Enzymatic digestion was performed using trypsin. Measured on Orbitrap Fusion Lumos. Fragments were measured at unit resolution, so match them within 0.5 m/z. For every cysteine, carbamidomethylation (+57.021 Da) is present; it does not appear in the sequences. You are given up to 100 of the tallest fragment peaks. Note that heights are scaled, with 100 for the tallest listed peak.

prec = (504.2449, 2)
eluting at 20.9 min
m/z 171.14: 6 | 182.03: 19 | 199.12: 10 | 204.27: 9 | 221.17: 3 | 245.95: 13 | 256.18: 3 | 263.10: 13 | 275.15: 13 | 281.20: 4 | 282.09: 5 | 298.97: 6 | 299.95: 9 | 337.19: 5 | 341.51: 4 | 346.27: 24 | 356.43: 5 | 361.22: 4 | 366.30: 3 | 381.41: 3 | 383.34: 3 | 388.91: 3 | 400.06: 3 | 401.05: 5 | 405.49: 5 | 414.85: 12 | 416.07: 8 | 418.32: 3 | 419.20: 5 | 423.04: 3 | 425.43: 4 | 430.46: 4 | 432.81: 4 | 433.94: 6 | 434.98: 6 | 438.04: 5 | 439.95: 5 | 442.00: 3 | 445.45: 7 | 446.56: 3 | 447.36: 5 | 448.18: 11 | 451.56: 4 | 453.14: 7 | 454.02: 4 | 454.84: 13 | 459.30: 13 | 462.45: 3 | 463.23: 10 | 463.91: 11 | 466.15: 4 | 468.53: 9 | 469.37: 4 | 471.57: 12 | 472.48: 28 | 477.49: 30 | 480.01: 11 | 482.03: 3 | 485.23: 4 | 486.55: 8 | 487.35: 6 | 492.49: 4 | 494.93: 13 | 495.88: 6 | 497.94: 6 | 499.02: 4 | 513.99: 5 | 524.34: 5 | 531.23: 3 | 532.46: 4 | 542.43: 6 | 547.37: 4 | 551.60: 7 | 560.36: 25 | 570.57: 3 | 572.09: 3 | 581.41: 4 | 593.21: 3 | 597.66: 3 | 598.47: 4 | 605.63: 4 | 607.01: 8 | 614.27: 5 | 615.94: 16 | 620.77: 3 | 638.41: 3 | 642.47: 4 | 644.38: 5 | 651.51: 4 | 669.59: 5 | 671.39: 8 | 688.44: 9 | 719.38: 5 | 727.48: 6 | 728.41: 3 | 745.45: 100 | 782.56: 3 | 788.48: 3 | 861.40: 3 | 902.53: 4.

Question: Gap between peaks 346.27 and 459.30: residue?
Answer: The gap amounts to 113.03; the matching residue is leucine or isoleucine (L/I) at residue mass 113.08.

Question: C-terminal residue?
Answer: Lysine, written K.

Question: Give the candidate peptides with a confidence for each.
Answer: {"DM(ox)GQTIAAGK": "confident, 99%"}

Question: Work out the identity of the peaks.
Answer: [(204.27, "y2"), (263.10, "b2"), (275.15, "y3"), (346.27, "y4"), (448.18, "b4"), (459.30, "y5"), (531.23, "b5-H2O"), (560.36, "y6"), (644.38, "b6-H2O"), (671.39, "y7-NH3"), (688.44, "y7"), (727.48, "y8-H2O"), (745.45, "y8"), (861.40, "b9")]

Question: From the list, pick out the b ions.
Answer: b2, b4 and b9.

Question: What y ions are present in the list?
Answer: y2, y3, y4, y5, y6, y7 and y8.